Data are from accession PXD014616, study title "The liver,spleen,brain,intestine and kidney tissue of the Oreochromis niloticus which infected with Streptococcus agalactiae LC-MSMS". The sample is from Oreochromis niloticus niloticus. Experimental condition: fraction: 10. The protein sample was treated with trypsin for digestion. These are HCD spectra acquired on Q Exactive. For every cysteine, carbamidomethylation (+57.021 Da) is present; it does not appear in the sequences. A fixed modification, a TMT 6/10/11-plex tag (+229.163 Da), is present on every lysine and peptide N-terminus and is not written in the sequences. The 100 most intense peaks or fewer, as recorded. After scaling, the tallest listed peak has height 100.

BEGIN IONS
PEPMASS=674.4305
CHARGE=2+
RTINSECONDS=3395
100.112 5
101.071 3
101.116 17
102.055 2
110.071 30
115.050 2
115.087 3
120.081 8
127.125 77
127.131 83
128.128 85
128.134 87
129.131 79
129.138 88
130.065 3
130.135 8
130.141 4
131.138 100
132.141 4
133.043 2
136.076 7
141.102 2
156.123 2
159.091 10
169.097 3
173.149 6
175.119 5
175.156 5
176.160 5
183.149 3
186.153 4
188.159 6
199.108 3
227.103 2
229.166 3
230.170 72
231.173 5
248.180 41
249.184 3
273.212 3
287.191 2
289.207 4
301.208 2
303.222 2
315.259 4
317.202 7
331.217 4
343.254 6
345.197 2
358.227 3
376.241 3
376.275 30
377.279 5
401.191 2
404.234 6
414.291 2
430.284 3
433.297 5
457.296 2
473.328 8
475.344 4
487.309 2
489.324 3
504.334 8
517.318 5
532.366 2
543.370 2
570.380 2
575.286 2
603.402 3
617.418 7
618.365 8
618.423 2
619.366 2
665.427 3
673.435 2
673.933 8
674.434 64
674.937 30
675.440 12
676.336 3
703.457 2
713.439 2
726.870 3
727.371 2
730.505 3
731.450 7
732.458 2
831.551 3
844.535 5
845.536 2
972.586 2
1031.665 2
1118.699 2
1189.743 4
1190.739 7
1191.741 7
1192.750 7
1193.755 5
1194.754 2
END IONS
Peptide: SSLTLLQK
Match confidence: 0.99
Alternatives: -
Elemental formula: C55[13C]8H112N12[15N]2O17
Precursor error: -5.5 ppm
Share of listed intensity explained: 76%
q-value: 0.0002
Source protein: Alpha-2-macroglobulin (LOC100699612, A0A669BBN4)
Location: 1398-1405
Organism: Oreochromis niloticus
Measured neutral mass: 1346.846 Da
Stretches of unproven order: none
Peak assignments:
376.28 y1
504.33 y2
617.42 y3
730.51 y4
831.55 y5
1031.67 y7
317.20 b1
404.23 b2
517.32 b3
618.37 b4
731.45 b5
844.54 b6
972.59 b7
487.31 y2-17
713.44 b5-18
289.21 a1
376.24 a2
489.32 a3
703.46 a5
665.43 p-18^2+
674.43 p^2+
101.07 immonium Q
230.17 whole tag
127.13 reporter ion
127.13 reporter ion
128.13 reporter ion
128.13 reporter ion
129.13 reporter ion
129.14 reporter ion
130.14 reporter ion
130.14 reporter ion
131.14 reporter ion
132.14 reporter ion M+1
231.17 whole tag M+1
377.28 y1 M+1
618.42 y3 M+1
619.37 b4 M+1
674.94 p^2+ M+1
675.44 p^2+ M+2
732.46 b5 M+1
845.54 b6 M+1